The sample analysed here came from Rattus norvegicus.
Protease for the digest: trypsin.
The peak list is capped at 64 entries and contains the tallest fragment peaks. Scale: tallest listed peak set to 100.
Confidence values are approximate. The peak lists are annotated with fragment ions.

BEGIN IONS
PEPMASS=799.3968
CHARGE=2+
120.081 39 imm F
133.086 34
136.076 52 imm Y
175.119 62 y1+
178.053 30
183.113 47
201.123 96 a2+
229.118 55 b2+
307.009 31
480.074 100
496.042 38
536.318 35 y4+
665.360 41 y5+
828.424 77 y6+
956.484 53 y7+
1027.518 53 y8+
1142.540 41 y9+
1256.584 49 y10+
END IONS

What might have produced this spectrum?
LDLNDAQYETLFR - confident

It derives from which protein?
Gamma-glutamyl hydrolase (Ggh, Q62867), residues 75 to 87.

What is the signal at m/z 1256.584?
The annotation at m/z 1256.584 is y10+, which stands for the last 10 residues (NDAQYETLFR), charge 1+.